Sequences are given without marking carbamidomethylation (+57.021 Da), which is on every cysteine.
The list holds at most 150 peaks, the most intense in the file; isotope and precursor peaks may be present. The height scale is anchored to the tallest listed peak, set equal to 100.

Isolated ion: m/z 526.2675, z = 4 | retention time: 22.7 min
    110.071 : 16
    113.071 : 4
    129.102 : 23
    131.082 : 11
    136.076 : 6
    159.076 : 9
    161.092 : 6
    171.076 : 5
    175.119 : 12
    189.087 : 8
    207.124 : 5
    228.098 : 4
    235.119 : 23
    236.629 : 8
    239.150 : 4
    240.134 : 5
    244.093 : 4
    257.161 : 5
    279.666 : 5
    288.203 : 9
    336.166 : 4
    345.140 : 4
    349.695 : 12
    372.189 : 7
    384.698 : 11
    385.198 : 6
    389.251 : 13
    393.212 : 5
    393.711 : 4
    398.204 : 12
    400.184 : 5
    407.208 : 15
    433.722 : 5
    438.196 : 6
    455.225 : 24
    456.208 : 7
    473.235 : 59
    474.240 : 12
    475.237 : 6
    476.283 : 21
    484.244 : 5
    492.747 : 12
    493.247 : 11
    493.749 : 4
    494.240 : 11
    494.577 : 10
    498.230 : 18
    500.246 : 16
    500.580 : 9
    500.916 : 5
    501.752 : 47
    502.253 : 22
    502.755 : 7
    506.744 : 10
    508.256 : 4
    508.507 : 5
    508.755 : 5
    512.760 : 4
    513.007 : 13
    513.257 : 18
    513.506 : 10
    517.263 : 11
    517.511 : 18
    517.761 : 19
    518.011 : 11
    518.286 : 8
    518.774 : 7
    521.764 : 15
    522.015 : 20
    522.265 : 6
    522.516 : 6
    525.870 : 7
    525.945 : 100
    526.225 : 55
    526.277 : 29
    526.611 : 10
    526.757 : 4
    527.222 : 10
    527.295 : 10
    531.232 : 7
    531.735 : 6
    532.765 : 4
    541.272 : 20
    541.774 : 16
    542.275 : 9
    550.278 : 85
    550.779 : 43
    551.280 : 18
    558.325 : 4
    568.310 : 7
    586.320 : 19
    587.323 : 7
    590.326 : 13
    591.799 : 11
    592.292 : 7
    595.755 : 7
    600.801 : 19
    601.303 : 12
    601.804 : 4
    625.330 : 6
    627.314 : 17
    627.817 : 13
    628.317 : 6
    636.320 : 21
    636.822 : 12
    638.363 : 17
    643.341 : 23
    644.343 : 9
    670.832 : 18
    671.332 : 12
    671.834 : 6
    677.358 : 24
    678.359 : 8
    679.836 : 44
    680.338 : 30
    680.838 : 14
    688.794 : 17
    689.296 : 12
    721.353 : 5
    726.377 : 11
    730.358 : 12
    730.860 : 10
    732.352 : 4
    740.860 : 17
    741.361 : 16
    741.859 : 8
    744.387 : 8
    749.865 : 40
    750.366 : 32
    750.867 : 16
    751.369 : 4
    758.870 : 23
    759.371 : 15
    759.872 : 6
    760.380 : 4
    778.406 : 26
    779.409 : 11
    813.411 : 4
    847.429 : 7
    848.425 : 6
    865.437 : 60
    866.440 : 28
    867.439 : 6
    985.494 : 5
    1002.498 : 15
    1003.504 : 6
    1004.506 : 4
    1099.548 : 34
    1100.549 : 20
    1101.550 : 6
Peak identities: 550.278 y10++, 865.437 y8, 473.235 b4, 501.752 y9++, 679.836 y13++, 550.779 y10++ iso1, 749.865 y15-H2O++, 1099.548 y10, 750.366 y15-H2O++ iso1, 680.338 y13++ iso1, 866.440 y8 iso1, 778.406 y7, 677.358 y6, 455.225 b4-H2O, 235.119 PH internal, 643.341 b6, 758.870 y15++, 502.253 y9++ iso1, 636.320 y12++, 476.283 y4, 522.015 prec-NH3++++, 541.272 y10-H2O++, 1100.549 y10 iso1, 586.320 b5, 600.801 y11++, 551.280 y10++ iso2, 670.832 y13-H2O++, 627.314 y12-H2O++, 750.867 y15-H2O++ iso2, 541.774 y10-H2O++ iso1, 110.071 imm. H, 521.764 prec-H2O++++, 407.208 b8-H2O++, 759.371 y15++ iso1, 1002.498 y9, 680.838 y13++ iso2, 590.326 y5, 389.251 y3, 627.817 y12-H2O++ iso1, 671.332 y13-H2O++ iso1, 636.822 y12++ iso1, 175.119 y1, 730.358 y14++, 492.747 y9-H2O++, 601.303 y11++ iso1, 474.240 b4 iso1, 493.247 y9-H2O++ iso1, 494.240 y19++++, 726.377 b7-H2O, 779.409 y7 iso1, 591.799 y11-H2O++, 131.082 GT-CO internal, 730.860 y14++ iso1, 644.343 b6 iso1, 159.076 GT internal, 288.203 y2, 542.275 y10-H2O++ iso2, 678.359 y6 iso1, 744.387 b7, 189.087 TS internal, 372.189 b3, 592.292 y11-NH3++, 847.429 y8-H2O, 502.755 y9++ iso2, 587.323 b5 iso1, 456.208 b4-NH3, 568.310 b5-H2O, 759.872 y15++ iso2, 625.330 b6-H2O, 628.317 y12-H2O++ iso2, 1003.504 y9 iso1, 867.439 y8 iso2, 1101.550 y10 iso2, 161.092 TS-CO internal, 522.265 prec-NH3++++ iso1, 522.516 prec-NH3++++ iso2, 671.834 y13-H2O++ iso2, 257.161 b2, 985.494 b10-H2O, 721.353 y14-H2O++, 240.134 b2-NH3, 207.124 PH-CO internal, 171.076 TS-H2O internal, 751.369 y15-H2O++ iso3, 760.380 y15++ iso3, 813.411 b8-H2O, 244.093 QD internal, 345.140 QDT internal, 601.804 y11++ iso2, 239.150 b2-H2O, 1004.506 y9 iso2, 558.325 a5, 493.749 y9-H2O++ iso2, 336.166 TPH internal
First choice: KQDTLGTSATPHSTSNSTIR
Certainty: 0.99
Also possible: none found
Molecular formula: C85H144N28O34
Monoisotopic mass: 2101.0400 Da
Error: +0.4 ppm
Matched intensity: 68%
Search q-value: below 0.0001
Protein: Spindle assembly abnormal protein 6 homolog (Sass6, Q80UK7)
Residues: 486-505
Taxon: Mus musculus

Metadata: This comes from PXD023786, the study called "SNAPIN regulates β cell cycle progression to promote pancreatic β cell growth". The sample was taken from Mus musculus. The protein sample was treated with trypsin for digestion. Acquisition details: instrument Orbitrap Fusion Lumos, fragmentation HCD.